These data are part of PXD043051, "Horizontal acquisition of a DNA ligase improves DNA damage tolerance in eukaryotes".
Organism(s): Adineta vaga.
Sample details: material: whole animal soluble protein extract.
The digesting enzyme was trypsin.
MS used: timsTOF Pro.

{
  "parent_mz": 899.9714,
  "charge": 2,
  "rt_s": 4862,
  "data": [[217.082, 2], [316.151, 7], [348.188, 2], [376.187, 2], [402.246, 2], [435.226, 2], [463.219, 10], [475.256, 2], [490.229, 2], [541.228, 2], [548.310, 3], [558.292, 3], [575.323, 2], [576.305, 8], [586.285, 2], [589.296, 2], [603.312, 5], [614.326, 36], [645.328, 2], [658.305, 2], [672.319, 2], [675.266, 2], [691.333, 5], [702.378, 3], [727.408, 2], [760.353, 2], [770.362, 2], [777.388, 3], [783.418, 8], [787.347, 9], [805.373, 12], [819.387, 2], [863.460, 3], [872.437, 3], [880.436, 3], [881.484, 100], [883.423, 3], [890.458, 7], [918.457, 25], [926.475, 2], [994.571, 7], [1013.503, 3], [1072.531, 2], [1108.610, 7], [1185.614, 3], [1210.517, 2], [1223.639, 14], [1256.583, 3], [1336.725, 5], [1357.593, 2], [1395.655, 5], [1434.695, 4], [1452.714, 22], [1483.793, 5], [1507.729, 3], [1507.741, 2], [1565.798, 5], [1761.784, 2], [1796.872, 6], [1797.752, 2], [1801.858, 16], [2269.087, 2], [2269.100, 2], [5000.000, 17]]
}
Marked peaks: 402.246 y3; 614.326 y5; 727.408 y6; 881.484 y8; 994.571 y9; 1108.610 y10; 1223.639 y11; 1336.725 y12; 1483.793 y13; 217.082 b2; 316.151 b3; 463.219 b4; 576.305 b5; 691.333 b6; 805.373 b7; 918.457 b8; 1072.531 b10; 1185.614 b11; 603.312 y11-H2O^2+; 783.418 y14-NH3^2+; 558.292 b5-H2O; 435.226 a4; 548.310 a5; 890.458 a8; 376.187 int. EVF; 475.256 int. VFID; 490.229 int. FIDN
Interpretation: SEVFIDNLPGLPDNIR
Certainty: secure, 99%
Alternative assignments: none
Modifications: none
Molecular formula: C80H127N21O26
Calculated monoisotopic mass: 1797.9261 Da
Precursor mass error: +1.2 ppm
Cleavages seen: 10 of 15
Measured neutral mass: 1797.928 Da
Residues the ladder does not order: S1-E2, P9-G10, P12-D13, N14-R16